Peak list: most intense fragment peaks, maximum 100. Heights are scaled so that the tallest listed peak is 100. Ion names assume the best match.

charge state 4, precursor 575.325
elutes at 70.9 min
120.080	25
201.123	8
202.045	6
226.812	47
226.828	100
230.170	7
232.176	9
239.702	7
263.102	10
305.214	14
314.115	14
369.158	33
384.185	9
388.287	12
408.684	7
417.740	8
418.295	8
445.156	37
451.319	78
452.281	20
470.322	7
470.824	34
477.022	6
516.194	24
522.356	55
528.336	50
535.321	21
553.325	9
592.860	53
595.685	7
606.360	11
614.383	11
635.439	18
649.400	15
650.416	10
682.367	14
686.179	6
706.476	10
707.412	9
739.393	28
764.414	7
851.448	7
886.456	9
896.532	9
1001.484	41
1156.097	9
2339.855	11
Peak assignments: 120.080 -> imm(F); 263.102 -> internal-FD; 305.214 -> tag ion; 451.319 -> y1; 452.281 -> b1; 470.824 -> y3++; 528.336 -> y4++; 535.321 -> b2-H2O; 553.325 -> b2; 592.860 -> y5++; 649.400 -> y6++; 682.367 -> b3; 739.393 -> b4; 886.456 -> b5; 1001.484 -> b6
Plausible peptides:
1) (tmtpro)-FTEGFDIEN(deam)GK(tmtpro)K(tmtpro): 0.99
Modified residues: a TMTpro tag on the N-terminus, deamidation on N9, a TMTpro tag on K11 and a TMTpro tag on K12; Molecular formula: C86[13C]21H167N17[15N]6O31; Monoisotopic mass: 2297.2725 Da; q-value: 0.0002; Neutral mass: 2297.271 Da; Stretches of unproven order: G10-K11

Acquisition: The proteins had been digested by trypsin. Which instrument? Orbitrap Fusion Lumos.